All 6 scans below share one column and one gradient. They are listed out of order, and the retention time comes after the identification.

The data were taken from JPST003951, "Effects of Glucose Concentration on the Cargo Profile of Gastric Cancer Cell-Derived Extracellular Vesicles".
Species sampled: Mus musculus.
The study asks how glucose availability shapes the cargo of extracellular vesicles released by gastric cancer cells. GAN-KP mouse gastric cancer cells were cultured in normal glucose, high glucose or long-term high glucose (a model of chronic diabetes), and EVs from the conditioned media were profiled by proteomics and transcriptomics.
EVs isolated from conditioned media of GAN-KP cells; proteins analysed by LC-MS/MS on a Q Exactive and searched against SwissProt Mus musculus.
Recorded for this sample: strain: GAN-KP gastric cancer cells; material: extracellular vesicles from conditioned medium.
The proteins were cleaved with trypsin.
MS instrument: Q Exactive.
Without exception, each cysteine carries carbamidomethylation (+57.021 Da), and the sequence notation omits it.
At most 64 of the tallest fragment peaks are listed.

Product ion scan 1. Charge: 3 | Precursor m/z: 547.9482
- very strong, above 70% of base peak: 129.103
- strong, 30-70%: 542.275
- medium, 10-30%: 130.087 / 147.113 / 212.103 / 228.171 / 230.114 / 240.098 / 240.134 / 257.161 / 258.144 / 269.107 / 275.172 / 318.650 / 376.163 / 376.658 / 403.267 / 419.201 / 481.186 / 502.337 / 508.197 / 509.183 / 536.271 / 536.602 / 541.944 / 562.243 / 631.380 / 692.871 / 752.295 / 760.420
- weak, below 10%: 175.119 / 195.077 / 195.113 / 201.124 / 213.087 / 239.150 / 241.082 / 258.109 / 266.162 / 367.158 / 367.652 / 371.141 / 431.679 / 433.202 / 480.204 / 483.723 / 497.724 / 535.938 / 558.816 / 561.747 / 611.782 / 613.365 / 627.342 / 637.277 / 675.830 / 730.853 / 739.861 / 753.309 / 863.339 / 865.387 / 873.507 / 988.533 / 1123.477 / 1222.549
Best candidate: QEMHKDLEEVKQK
Assignment confidence: 99%
Other candidates: none
Labelled peaks: y_1 (147.11) | y_2 (275.17) | y_3 (403.27) | y_4 (502.34) | y_5 (631.38) | y_6 (760.42) | y_7 (873.51) | y_8 (988.53) | y_9^2+ (558.82) | y_10^2+ (627.34) | y_11^2+ (692.87) | b_2 (258.11) | y_1-H2O (129.10) | y_1-NH3 (130.09) | y_2-H2O (257.16) | y_2-NH3 (258.14) | y_5-H2O (613.37) | b_2-H2O (240.10) | b_2-NH3 (241.08) | b_3-H2O (371.14) | b_4-H2O (508.20) | b_4-NH3 (509.18) | b_5-NH3 (637.28) | b_5-H2O^2+ (318.65) | b_6-NH3 (752.30) | b_6-H2O^2+ (376.16) | b_6-NH3^2+ (376.66) | b_7-NH3 (865.39) | b_7-NH3^2+ (433.20) | b_8-NH3^2+ (497.72) | b_9-NH3 (1123.48) | b_9-H2O^2+ (561.75) | b_9-NH3^2+ (562.24) | b_10-NH3 (1222.55) | b_10-NH3^2+ (611.78) | b_11-NH3^2+ (675.83) | b_12-NH3^2+ (739.86) | a_2 (230.11) | p-H2O^3+ (541.94) | p-NH3^3+ (542.28) | int. VK (228.17) | int. HK (266.16) | int. MH (269.11)
RT (min): 6.9

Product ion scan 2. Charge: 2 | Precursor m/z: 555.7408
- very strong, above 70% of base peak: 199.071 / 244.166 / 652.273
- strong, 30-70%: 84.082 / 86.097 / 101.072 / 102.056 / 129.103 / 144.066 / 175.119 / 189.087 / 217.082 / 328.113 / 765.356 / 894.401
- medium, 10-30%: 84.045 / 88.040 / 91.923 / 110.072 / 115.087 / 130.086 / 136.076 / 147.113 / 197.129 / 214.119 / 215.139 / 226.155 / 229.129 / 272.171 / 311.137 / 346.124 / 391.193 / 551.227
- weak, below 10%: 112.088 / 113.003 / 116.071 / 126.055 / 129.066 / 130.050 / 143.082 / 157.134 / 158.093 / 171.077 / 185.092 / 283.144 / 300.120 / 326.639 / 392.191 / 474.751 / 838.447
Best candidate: DTEITCSER
Assignment confidence: 99%
Other candidates: none
Labelled peaks: y_1 (175.12) | y_3 (391.19) | y_4 (551.23) | y_5 (652.27) | y_5^2+ (326.64) | y_6 (765.36) | y_7 (894.40) | b_2 (217.08) | b_3 (346.12) | y_1-NH3 (158.09) | b_2-H2O (199.07) | b_3-H2O (328.11) | a_1 (88.04) | a_2 (189.09) | int. IT-H2O (197.13) | int. IT (215.14) | imm. E-H2O (84.05) | imm. L/I (86.10) | imm. E (102.06) | imm. R-NH3 (112.09)
RT (min): 7.8

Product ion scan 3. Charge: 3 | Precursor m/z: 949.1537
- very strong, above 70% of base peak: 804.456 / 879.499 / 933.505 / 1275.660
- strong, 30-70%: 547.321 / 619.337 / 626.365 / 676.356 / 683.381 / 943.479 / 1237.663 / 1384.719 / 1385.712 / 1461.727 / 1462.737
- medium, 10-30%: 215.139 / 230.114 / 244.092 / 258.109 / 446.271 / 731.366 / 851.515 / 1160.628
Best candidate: VREQLGPVTQEFWDNLEKETASLR
Assignment confidence: 99%
Other candidates: none
Labelled peaks: y_4 (446.27) | y_5 (547.32) | y_6 (676.36) | y_7 (804.46) | y_8 (933.51) | y_10 (1160.63) | y_11 (1275.66) | y_12 (1461.73) | y_12^2+ (731.37) | b_5 (626.37) | b_6 (683.38) | b_8 (879.50) | b_11 (1237.66) | b_11^2+ (619.34) | b_12 (1384.72) | p-NH3^3+ (943.48) | int. TQ (230.11) | int. EQ (258.11) | b_12 iso1 (1385.71)
RT (min): 65.1

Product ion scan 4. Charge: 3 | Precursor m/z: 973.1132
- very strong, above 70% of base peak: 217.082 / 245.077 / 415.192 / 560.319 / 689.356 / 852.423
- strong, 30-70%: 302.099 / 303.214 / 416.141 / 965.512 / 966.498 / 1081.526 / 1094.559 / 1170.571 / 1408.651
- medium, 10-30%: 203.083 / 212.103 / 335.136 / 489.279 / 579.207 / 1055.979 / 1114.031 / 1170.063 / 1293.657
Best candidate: DEGNYLDDALM[Oxidation]KQDAQELYEAGEKR
Assignment confidence: 99%
Other candidates: none
Labelled peaks: y_2 (303.21) | y_4 (489.28) | y_5 (560.32) | y_6 (689.36) | y_7 (852.42) | y_8 (965.51) | y_9 (1094.56) | y_11 (1293.66) | y_12 (1408.65) | y_20^2+ (1170.06) | b_2 (245.08) | b_3 (302.10) | b_4 (416.14) | b_5 (579.21) | a_2 (217.08) | int. GNY (335.14) | y_20^2+ iso1 (1170.57)
RT (min): 41.6

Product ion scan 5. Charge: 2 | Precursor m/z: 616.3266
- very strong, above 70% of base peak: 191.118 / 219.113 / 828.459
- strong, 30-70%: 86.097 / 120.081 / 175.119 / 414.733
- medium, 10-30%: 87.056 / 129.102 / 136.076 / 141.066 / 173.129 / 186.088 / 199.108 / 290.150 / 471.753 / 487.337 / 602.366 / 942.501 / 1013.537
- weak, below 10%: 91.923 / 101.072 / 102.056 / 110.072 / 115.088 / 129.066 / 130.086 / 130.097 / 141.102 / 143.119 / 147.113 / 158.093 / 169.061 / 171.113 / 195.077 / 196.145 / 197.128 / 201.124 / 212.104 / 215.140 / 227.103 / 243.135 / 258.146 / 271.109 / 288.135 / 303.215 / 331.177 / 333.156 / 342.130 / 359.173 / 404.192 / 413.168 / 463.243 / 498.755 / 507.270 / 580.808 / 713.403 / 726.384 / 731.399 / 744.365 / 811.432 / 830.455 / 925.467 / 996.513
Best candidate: AFANPEDALKR
Assignment confidence: 99%
Other candidates: none
Labelled peaks: y_1 (175.12) | y_2 (303.22) | y_4 (487.34) | y_5 (602.37) | y_6 (731.40) | y_7 (828.46) | y_7^2+ (414.73) | y_8 (942.50) | y_8^2+ (471.75) | y_9 (1013.54) | y_9^2+ (507.27) | y_10^2+ (580.81) | b_2 (219.11) | b_3 (290.15) | b_4 (404.19) | y_1-NH3 (158.09) | y_6-H2O (713.40) | y_7-NH3 (811.43) | y_8-NH3 (925.47) | y_8-NH3^2+ (463.24) | y_9-NH3 (996.51) | y_9-NH3^2+ (498.76) | a_2 (191.12) | int. AN (186.09) | int. PE-CO (199.11) | int. NP (212.10) | int. PE (227.10) | int. FAN (333.16) | int. PED (342.13) | int. PEDA (413.17) | imm. L/I (86.10) | imm. N (87.06) | imm. E (102.06) | imm. F (120.08)
RT (min): 23.6

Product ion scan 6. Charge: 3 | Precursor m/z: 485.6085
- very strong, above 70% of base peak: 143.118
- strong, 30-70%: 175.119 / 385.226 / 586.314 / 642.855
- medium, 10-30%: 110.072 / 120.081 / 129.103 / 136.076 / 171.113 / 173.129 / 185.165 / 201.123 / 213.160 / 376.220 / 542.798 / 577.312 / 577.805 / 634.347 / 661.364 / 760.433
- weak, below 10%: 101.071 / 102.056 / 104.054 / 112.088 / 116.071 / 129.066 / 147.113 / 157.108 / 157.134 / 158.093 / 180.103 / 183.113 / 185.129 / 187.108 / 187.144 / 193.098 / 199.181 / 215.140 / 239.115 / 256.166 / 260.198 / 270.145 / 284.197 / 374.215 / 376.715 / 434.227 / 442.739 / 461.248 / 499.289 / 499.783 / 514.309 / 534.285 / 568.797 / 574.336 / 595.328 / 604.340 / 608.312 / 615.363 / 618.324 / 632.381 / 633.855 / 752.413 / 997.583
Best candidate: GLLSSLDHTSIRR
Assignment confidence: 99%
Other candidates: none
Labelled peaks: y_1 (175.12) | y_5 (632.38) | y_6^2+ (385.23) | y_7^2+ (442.74) | y_9^2+ (542.80) | y_10^2+ (586.31) | y_11^2+ (642.86) | b_2 (171.11) | b_3 (284.20) | y_1-H2O (157.11) | y_1-NH3 (158.09) | y_4-NH3 (514.31) | y_5-NH3 (615.36) | y_6-NH3 (752.41) | y_6-H2O^2+ (376.22) | y_6-NH3^2+ (376.72) | y_7-NH3^2+ (434.23) | y_9-NH3^2+ (534.29) | y_10-H2O^2+ (577.31) | y_10-NH3^2+ (577.81) | y_11-H2O^2+ (633.86) | y_11-NH3^2+ (634.35) | a_2 (143.12) | int. LS-CO (173.13) | int. LS-H2O (183.11) | int. LS (201.12) | int. HT (239.12) | imm. H (110.07) | imm. R-NH3 (112.09)
RT (min): 28.1